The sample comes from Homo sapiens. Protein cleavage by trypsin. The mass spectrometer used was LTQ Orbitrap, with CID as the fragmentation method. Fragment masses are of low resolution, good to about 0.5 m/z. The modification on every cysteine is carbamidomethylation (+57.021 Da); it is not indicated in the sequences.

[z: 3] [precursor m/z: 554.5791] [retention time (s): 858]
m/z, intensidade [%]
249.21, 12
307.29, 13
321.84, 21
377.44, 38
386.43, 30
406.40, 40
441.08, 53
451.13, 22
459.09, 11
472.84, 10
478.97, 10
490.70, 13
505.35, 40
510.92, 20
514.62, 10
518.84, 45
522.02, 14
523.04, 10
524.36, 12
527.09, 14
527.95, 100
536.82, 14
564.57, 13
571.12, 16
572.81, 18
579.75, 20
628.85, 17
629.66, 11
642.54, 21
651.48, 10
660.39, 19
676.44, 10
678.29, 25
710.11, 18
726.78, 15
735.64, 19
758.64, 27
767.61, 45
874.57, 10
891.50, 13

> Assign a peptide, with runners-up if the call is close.
KDVM[Oxidation]QGTDEHVVCK
Certainty: confident, 99%

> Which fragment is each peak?
y2 = 307.29, y5++ = 321.84, y6++ = 386.43, y3 = 406.40, y4 = 505.35, b9++ = 510.92, b10++ = 579.75, b11++ = 628.85, y5 = 642.54, y11++ = 660.39, y12++ = 710.11, b13++ or y13-H2O++ = 758.64, y13++ = 767.61, b8 = 891.50

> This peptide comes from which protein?
Immunoglobulin heavy constant mu (IGHM, P01871), residues 76 to 89.

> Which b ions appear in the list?
b8, b9, b10 and b11.

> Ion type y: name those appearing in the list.
y2, y3, y4, y5, y6, y11, y12 and y13.

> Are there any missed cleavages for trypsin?
missed=1; after K1.